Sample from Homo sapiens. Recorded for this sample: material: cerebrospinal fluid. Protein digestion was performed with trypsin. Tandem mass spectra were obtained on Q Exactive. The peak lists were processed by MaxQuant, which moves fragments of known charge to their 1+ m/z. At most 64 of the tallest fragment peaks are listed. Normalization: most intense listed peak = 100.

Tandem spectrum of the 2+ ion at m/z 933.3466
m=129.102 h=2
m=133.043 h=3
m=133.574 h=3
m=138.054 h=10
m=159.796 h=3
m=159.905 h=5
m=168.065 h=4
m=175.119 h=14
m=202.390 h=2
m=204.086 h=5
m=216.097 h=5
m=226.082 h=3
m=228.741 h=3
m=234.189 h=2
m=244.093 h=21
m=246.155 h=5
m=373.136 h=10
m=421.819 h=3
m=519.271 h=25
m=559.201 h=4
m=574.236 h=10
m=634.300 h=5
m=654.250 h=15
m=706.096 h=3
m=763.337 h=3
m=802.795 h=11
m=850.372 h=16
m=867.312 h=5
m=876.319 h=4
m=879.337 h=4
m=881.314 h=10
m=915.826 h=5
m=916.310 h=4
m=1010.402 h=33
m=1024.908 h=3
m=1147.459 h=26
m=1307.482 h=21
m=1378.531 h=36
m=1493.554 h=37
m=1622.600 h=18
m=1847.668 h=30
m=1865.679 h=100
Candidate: NEEN(deam)AC(cam)HC(cam)SEDC(cam)LAR
Confidence: high
Runners-up: nothing close
Modified residues: deamidation on N4, carbamidomethylation on C6, carbamidomethylation on C8 and carbamidomethylation on C12; Formula: C69H108N24O31S3; Precursor mass error: +0.6 ppm; Explained intensity: 81%; Bond coverage: 13 of 14; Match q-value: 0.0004; Protein match: Autotaxin (ENPP2, Q13822); Protein positions: 113-127; Organism: Homo sapiens; Observed mass: 1864.679 Da; Order taken from the database: C12-L13
Peak identities: {"parent": 1865.679, "y12": 1493.554, "y11": 1378.531, "y8": 1010.402, "y9": 1147.459, "y4": 519.271, "b2": 244.093, "y10": 1307.482, "y13": 1622.600, "y7": 850.372, "y10^2+": 654.250, "y1": 175.119, "y13-H2O^2+": 802.795, "y9^2+": 574.236, "b3": 373.136, "y2": 246.155, "y14-H2O^2+": 867.312, "a2": 216.097, "y5": 634.300, "y14^2+": 876.319, "b5": 559.201, "y6": 763.337, "immonium C(cam)": 133.043, "b2-H2O": 226.082}